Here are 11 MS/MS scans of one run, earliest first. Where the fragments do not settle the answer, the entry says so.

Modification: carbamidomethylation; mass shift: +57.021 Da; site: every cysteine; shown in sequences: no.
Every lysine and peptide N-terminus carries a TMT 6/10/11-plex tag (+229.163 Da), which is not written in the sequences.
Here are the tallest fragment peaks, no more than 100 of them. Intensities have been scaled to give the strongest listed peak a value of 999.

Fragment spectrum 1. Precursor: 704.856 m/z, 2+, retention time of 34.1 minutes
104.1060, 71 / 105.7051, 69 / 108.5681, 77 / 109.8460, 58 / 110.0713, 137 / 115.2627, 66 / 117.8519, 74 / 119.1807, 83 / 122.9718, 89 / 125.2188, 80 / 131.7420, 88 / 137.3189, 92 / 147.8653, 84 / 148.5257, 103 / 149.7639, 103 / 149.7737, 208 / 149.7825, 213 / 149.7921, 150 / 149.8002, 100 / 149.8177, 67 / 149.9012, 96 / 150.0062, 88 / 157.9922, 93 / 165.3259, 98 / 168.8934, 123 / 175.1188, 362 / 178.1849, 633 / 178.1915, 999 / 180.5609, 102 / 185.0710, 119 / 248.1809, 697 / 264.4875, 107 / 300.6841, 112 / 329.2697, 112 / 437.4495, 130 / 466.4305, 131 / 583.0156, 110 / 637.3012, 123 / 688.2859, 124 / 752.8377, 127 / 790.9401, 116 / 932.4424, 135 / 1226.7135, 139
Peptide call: no reliable match

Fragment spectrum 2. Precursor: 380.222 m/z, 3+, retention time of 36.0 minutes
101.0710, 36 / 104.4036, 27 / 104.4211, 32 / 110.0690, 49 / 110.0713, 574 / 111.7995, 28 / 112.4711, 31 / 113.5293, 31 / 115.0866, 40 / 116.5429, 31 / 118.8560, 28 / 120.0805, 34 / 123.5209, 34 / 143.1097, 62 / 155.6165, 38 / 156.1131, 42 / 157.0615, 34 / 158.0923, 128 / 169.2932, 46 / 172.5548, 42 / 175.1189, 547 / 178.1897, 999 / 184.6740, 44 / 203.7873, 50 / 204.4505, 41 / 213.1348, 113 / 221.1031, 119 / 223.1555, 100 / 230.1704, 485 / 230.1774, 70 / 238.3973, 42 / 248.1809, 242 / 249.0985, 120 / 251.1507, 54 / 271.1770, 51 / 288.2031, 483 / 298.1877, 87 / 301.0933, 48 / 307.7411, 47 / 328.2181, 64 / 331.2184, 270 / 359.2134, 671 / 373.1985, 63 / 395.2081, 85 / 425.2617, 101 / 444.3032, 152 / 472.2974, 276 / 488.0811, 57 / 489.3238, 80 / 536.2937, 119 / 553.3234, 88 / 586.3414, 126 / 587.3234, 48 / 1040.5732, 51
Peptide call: ELNQHLR
Conf.: 0.90
Peak identities: 101.0710: immonium Q | 110.0713: immonium H | 158.0923: y1-NH3 | 175.1189: y1 | 213.1348: y3^2 | 223.1555: int HL-CO | 230.1704: intact tag | 251.1507: int HL | 271.1770: y2-NH3 | 288.2031: y2 | 331.2184: a1 | 359.2134: b1 | 425.2617: y3 | 444.3032: a2 | 472.2974: b2 | 536.2937: y4-NH3 | 553.3234: y4 | 586.3414: b3

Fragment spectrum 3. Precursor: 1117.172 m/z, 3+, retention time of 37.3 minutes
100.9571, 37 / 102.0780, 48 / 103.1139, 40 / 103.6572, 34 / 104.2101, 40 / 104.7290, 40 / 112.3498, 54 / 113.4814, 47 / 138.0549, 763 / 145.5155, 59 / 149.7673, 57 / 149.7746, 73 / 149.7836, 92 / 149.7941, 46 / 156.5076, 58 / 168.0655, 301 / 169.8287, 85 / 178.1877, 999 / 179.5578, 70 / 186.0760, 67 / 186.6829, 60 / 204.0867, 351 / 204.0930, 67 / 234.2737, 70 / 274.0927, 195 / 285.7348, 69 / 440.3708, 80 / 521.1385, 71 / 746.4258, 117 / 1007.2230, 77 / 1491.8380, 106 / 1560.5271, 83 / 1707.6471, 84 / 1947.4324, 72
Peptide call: unknown

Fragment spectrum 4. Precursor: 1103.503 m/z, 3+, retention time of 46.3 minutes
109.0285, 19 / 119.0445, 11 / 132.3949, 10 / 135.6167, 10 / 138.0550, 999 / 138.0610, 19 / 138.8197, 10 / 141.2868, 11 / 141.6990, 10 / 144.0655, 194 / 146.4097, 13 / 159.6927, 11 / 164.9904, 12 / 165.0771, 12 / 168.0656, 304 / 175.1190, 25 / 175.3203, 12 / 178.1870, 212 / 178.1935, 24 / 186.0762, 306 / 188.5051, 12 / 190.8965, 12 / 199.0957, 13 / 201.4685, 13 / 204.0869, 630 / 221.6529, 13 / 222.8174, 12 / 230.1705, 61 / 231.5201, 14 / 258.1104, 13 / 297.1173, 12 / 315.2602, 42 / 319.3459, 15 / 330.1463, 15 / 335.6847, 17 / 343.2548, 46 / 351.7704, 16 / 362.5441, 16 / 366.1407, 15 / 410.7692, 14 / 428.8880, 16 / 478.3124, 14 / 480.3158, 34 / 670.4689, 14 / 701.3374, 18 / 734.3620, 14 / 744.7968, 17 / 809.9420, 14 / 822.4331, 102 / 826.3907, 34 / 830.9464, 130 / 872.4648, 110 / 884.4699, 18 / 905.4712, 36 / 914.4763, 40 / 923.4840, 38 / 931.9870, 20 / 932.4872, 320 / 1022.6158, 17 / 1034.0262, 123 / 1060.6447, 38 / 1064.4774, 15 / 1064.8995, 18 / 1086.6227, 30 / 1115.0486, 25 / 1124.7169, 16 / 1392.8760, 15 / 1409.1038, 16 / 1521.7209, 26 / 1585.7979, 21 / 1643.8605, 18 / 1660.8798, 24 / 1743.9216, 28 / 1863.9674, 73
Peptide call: unassigned

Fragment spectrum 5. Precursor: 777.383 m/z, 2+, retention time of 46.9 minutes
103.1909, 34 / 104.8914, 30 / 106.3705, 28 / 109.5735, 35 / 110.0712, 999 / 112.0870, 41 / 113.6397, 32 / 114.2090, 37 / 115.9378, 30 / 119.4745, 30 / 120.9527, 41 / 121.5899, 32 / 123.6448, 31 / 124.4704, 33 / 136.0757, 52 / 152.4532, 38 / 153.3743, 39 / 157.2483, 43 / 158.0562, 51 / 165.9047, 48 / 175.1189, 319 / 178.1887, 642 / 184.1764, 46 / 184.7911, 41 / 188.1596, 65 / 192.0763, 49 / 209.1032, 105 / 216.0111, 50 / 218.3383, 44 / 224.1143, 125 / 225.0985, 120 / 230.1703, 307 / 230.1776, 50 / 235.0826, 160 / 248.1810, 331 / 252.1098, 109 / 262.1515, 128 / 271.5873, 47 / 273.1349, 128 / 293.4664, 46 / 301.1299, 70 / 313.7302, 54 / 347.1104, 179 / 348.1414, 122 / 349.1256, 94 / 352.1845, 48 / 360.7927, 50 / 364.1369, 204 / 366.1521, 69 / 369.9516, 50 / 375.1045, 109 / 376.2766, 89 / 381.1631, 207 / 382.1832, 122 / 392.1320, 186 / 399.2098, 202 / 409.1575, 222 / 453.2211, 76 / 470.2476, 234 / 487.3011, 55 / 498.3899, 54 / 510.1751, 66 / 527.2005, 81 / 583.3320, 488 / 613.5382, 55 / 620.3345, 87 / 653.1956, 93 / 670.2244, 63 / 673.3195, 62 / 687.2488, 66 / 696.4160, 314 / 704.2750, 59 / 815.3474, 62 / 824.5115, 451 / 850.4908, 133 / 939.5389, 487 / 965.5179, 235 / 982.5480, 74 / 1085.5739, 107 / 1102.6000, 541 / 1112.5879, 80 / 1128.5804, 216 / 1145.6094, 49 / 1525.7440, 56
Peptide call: no reliable match

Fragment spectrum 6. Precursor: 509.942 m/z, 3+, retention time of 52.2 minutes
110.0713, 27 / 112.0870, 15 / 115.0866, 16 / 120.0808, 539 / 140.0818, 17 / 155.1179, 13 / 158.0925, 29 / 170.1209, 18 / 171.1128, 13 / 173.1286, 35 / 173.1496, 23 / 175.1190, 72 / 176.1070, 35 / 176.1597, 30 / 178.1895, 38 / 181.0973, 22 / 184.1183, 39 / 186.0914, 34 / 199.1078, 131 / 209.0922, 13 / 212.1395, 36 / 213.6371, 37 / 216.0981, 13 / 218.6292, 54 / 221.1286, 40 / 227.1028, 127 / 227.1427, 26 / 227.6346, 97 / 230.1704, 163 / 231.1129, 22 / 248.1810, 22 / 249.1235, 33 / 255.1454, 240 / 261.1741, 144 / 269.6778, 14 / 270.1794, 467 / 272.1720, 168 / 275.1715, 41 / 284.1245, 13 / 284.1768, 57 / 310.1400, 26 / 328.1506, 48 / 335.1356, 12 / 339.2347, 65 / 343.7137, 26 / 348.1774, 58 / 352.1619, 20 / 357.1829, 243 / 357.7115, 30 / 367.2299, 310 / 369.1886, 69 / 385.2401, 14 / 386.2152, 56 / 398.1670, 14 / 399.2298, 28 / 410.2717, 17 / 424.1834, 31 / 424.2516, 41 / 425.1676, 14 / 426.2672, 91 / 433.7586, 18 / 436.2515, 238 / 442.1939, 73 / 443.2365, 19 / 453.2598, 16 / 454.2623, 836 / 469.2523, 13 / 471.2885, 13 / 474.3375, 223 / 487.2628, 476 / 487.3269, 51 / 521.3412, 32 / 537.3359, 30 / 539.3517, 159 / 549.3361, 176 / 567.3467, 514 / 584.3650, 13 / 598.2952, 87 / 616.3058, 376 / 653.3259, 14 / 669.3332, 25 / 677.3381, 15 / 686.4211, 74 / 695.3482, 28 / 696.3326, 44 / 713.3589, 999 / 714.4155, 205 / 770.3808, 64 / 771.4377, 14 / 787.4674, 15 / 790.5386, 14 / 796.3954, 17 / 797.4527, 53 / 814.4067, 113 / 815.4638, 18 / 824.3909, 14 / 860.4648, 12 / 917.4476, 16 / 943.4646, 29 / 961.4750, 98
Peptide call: HSIFTPETNPR
Conf.: 0.99
Peak identities: 110.0713: immonium H | 112.0870: immonium R-NH3 | 120.0808: immonium F | 158.0925: y1-NH3 | 171.1128: int TP-CO | 175.1190: y1 | 181.0973: int TP-H2O | 184.1183: b1^2 | 199.1078: int TP | 209.0922: int PE-H2O | 216.0981: int TN | 218.6292: b2-H2O^2 | 221.1286: int FT-CO | 227.1028: int PE | 227.6346: b2^2 | 230.1704: intact tag | 231.1129: int FT-H2O | 249.1235: int FT | 255.1454: y2-NH3 | 272.1720: y2 | 275.1715: b3-H2O^2 | 284.1768: b3^2 | 310.1400: int TPE-H2O | 328.1506: int TPE | 339.2347: a1 | 348.1774: y6-H2O^2 | 357.1829: y6^2 | 357.7115: b4^2 | 367.2299: b1 | 369.1886: y3-NH3 | 386.2152: y3 | 399.2298: b5-H2O^2 | 426.2672: a2 | 436.2515: b2-H2O | 442.1939: int PETN | 454.2623: b2 | 469.2523: y4-H2O | 487.2628: y4 | 539.3517: a3 | 549.3361: b3-H2O | 567.3467: b3 | 598.2952: y5-H2O | 616.3058: y5 | 686.4211: a4 | 695.3482: y6-H2O | 696.3326: y6-NH3 | 713.3589: y6 | 714.4155: b4 | 787.4674: a5 | 796.3954: y7-H2O | 797.4527: b5-H2O | 814.4067: y7 | 815.4638: b5 | 943.4646: y8-H2O | 961.4750: y8

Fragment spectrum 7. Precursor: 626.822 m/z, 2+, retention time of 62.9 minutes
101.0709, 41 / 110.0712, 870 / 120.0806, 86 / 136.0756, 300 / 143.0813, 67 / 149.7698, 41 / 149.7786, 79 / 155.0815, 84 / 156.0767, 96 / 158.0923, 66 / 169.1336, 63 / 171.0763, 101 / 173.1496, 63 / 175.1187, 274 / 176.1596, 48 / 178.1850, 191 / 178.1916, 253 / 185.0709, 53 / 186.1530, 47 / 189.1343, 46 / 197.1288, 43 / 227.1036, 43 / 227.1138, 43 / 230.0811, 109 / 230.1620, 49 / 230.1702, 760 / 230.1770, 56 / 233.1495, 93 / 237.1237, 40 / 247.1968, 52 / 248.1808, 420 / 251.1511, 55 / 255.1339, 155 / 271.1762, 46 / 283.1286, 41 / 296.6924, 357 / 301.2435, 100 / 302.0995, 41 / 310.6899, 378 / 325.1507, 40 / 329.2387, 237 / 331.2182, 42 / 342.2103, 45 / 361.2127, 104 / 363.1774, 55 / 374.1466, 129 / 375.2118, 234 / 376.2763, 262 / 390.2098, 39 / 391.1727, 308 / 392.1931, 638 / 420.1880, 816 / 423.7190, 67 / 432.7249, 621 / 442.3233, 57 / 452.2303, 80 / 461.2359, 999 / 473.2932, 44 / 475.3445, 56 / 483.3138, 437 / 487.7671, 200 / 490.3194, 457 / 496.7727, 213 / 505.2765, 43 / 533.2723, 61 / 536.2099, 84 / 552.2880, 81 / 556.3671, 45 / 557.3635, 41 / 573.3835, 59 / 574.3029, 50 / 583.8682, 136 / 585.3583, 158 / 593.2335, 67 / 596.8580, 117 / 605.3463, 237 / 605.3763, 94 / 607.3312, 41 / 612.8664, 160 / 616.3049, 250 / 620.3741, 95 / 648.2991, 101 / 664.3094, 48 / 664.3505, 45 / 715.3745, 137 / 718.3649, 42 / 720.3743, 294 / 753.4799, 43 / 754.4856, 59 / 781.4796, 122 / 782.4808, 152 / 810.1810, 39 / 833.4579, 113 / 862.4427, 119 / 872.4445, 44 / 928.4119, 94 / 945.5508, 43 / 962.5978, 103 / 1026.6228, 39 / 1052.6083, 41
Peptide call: no peptide assigned

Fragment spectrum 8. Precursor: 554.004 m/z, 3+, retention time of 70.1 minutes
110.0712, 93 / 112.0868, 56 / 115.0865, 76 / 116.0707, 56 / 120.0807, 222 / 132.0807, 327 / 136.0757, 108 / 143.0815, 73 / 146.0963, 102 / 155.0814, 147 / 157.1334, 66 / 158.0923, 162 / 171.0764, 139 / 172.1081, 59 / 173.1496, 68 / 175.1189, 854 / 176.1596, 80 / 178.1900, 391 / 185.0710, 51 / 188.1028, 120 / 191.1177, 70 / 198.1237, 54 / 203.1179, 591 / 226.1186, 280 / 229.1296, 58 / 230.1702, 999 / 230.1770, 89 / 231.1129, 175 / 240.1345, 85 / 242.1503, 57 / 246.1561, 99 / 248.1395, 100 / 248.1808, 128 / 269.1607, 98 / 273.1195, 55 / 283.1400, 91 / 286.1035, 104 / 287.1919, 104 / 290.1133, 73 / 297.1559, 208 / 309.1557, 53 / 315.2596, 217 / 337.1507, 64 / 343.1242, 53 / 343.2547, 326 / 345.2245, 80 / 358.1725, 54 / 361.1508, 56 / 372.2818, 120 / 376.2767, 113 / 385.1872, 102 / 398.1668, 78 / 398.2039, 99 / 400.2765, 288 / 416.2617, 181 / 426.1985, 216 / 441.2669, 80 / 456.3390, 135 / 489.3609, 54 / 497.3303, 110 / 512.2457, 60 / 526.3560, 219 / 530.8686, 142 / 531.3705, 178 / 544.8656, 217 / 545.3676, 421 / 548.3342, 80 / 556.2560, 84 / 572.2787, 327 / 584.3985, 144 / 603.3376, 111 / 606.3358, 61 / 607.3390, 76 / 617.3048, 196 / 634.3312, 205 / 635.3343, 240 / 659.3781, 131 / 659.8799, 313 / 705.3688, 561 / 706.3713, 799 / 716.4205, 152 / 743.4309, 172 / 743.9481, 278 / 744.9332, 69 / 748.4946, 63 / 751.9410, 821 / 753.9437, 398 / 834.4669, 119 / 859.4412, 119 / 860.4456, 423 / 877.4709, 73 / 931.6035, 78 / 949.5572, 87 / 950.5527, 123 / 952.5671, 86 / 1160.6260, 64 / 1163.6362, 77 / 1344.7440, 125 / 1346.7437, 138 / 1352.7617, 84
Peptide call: IIQFKPGQDR
Conf.: 0.55
Peak identities: 112.0868: immonium R-NH3 | 120.0807: immonium F | 158.0923: y1-NH3 | 175.1189: y1 | 230.1702: intact tag | 273.1195: y2-NH3 | 315.2596: a1 | 343.2547: b1 | 456.3390: b2 | 544.8656: b5^2 | 572.2787: y5 | 584.3985: b3 | 659.3781: y9^2

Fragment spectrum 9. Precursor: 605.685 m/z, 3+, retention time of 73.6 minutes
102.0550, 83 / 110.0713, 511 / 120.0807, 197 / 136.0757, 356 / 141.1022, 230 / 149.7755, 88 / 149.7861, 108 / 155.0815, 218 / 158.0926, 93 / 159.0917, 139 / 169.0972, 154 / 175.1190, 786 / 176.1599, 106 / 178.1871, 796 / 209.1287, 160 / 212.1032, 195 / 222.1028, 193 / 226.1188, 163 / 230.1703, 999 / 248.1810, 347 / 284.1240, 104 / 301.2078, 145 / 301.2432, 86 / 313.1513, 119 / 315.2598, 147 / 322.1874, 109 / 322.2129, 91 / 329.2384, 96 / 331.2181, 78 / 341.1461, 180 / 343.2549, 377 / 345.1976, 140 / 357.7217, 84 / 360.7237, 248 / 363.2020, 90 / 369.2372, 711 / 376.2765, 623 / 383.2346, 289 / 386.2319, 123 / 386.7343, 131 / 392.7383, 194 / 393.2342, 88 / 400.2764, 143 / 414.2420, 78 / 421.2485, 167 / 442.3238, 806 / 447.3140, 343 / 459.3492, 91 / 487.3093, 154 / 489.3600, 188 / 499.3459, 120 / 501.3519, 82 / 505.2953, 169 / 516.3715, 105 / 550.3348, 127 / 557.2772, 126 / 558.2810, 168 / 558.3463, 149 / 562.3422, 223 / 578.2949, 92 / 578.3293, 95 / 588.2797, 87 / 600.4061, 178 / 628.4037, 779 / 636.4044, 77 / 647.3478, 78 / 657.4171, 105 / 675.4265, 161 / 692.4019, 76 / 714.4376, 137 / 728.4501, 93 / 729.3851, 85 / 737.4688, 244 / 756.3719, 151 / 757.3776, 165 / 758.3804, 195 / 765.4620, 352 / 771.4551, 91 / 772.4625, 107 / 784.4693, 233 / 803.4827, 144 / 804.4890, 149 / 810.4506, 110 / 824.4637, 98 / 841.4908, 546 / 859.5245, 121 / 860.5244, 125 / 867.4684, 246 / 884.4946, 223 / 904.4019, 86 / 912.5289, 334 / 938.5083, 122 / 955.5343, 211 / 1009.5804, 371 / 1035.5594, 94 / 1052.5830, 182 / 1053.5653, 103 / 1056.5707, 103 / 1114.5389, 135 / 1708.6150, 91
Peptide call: unassigned

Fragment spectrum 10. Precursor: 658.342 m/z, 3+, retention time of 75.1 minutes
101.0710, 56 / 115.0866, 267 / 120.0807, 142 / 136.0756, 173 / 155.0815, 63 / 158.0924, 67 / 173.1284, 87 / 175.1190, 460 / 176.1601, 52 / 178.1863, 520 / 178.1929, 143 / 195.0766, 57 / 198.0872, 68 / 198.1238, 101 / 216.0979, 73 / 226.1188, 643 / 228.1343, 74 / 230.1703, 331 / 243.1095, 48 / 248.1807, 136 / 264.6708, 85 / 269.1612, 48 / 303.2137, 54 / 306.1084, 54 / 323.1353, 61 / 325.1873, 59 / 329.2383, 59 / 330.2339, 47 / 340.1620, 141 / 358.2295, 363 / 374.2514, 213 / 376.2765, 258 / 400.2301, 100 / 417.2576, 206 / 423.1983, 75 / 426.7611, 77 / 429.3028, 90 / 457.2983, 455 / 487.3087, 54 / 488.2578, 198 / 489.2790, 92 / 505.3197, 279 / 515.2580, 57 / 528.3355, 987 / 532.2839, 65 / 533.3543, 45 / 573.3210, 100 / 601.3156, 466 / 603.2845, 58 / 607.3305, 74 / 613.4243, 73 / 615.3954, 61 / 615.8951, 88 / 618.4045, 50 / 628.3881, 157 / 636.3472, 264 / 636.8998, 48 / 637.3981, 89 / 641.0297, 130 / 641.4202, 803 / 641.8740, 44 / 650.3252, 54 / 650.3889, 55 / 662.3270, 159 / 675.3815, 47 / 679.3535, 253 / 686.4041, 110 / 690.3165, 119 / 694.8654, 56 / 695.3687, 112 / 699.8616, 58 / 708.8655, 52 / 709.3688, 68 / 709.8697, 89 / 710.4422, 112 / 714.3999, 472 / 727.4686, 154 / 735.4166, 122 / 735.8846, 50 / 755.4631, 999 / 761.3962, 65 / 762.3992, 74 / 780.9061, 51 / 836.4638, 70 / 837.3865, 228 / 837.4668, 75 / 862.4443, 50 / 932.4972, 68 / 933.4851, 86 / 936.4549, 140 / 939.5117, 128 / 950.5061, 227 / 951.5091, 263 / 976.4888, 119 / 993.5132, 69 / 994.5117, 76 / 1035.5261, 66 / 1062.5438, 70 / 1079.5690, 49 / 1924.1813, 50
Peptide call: no peptide assigned

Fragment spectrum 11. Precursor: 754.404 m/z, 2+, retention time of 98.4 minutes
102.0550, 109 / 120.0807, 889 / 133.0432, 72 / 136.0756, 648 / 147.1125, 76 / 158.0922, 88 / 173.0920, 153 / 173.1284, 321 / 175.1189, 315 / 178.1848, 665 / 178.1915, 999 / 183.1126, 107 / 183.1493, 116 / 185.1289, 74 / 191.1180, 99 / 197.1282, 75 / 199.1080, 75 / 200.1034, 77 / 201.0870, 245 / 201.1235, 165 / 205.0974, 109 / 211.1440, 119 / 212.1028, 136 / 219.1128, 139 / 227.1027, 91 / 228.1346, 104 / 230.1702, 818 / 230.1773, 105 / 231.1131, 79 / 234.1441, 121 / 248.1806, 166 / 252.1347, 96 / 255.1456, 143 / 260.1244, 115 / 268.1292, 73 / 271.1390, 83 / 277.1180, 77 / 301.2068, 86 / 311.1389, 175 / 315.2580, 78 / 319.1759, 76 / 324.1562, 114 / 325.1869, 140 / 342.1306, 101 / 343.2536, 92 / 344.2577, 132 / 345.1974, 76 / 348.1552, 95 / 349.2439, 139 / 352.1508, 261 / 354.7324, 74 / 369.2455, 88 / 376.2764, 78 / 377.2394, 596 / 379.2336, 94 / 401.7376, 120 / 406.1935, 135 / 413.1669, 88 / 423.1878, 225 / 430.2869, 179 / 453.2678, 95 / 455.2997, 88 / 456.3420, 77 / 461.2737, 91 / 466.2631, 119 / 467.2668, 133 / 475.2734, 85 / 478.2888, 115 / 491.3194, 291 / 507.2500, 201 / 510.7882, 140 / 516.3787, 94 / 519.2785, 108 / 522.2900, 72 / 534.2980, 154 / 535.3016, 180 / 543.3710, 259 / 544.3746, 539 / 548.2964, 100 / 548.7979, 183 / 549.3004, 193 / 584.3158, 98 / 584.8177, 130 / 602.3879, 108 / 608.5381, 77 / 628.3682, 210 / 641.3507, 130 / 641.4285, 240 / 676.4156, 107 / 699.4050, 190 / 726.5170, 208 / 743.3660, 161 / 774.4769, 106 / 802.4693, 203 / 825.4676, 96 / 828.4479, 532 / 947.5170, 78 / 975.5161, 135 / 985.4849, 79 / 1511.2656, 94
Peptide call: unknown

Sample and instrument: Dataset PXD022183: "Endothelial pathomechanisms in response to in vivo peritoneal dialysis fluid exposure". Organism of origin: Homo sapiens. Protease used: trypsin. Peptides were fragmented with HCD and the spectra were recorded on Q Exactive.